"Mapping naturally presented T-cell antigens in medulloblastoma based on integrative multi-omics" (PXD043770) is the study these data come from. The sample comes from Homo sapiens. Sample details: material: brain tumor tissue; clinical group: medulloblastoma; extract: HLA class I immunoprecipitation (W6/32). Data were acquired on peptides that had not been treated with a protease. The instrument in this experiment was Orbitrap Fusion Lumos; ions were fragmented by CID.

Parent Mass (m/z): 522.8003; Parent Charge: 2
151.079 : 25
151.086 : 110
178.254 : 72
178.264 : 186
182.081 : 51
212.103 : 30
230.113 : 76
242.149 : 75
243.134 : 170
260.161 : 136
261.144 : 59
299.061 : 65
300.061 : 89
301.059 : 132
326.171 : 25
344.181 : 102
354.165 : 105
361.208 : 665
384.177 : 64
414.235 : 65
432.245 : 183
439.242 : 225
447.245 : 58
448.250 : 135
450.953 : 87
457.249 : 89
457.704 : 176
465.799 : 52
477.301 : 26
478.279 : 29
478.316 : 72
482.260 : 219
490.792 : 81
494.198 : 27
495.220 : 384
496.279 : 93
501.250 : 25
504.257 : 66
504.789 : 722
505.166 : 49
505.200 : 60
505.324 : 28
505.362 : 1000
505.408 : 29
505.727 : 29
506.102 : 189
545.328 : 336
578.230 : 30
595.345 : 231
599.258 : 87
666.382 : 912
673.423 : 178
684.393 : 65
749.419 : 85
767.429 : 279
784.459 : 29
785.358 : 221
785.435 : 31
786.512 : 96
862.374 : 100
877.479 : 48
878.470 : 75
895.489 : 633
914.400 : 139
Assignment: EELKLATQL, probability 99%
Modified residues: none; Chemical formula: C46H81N11O16; Measured neutral mass: 1043.586 Da; Stretches of unproven order: none
Fragment assignments: 260.161: y2, 361.208: y3, 432.245: y4, 545.328: y5, 673.423: y6, 786.512: y7, 684.393: b6, 785.435: b7, 457.249: b8(2+), 242.149: y2-18, 243.134: y2-17, 414.235: y4-18, 354.165: b3-18, 482.260: b4-18, 595.345: b5-18, 666.382: b6-18, 767.429: b7-18, 895.489: b8-18, 448.250: b8-18(2+), 344.181: a3, 212.103: int. TQ-18, 230.113: int. TQ